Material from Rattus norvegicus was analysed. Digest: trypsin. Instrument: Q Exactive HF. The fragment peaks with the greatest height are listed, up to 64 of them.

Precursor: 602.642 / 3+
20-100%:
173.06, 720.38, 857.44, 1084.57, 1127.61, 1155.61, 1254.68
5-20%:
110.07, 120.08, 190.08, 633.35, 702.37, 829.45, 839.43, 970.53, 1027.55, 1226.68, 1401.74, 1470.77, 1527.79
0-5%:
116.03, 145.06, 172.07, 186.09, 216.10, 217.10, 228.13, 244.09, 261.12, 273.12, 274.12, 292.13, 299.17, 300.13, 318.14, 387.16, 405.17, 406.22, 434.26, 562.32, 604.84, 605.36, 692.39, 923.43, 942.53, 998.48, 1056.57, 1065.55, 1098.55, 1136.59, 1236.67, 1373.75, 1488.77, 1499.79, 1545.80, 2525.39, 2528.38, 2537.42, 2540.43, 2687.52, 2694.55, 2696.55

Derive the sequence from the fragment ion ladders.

A precursor at m/z 602.642 with charge 3+ means a neutral mass of 1804.904 Da.

y-ion ladder, read starting at the C-terminus, from H2O plus a proton (19.018):
y2 190.08: +171.06 = possibly G + N (order not shown)
y3 261.12: +71.04 = A
y4 318.14: +57.02 = G
y5 405.17: +87.03 = S
Whole peptide (MH+) minus the last y ion: 1400.74 = a gap, not read here

b ladder as read from the N-terminus, with a proton (1.007) as the base:
b1 434.26: +433.25 = E with the terminal +304.21
b2 562.32: +128.06 = Q
b3 633.35: +71.03 = A
b4 720.38: +87.03 = S
b5 857.44: +137.06 = H
b6 970.53: +113.09 = L/I
b7 1027.55: +57.02 = G
b8 1084.57: +57.02 = G
b9 1155.61: +71.04 = A
b10 1254.68: +99.07 = V
b11 1401.74: +147.06 = F
b12 1488.77: +87.03 = S
b13 1545.80: +57.03 = G
Interval from the last b ion to the full peptide (MH+ less H2O): 242.10 = possibly N + Q (order not shown)

Putting the steps together: [+304.2071]-EQASHLGGAVFSGA[gap 171.06]. This is not a full sequence. I and L are not distinguished.

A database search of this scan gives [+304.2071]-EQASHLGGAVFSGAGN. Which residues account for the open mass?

- GN: calculated 171.064, observed 171.06
The peptide's calculated mass is 1804.903 Da.

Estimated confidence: secure
Peak identities: {"Imm-H": 110.07, "y1-NH3": 116.03, "Imm-F": 120.08, "internal SG": 145.06, "y2-H2O": 172.07, "y2-NH3": 173.06, "internal GGA": 186.09, "y2": 190.08, "internal SGA": 216.10, "internal LGG": 228.13, "y3-NH3": 244.09, "y3": 261.12, "internal SGAG": 273.12, "internal FSG-H2O": 274.12, "internal FSG": 292.13, "internal LGGA": 299.17, "y4-H2O": 300.13, "y4": 318.14, "y5-H2O": 387.16, "y5": 405.17, "b1": 434.26, "b2": 562.32, "a3": 605.36, "b3": 633.35, "a4": 692.39, "b4-H2O": 702.37, "b4": 720.38, "a5": 829.45, "b5-H2O": 839.43, "b5": 857.44, "a6": 942.53, "b6": 970.53, "b7": 1027.55, "a8": 1056.57, "b8": 1084.57, "a9": 1127.61, "b9": 1155.61, "a10": 1226.68, "b10-H2O": 1236.67, "b10": 1254.68, "a11": 1373.75, "b11": 1401.74, "b12-H2O": 1470.77, "b12": 1488.77, "b13-H2O": 1527.79, "b13": 1545.80}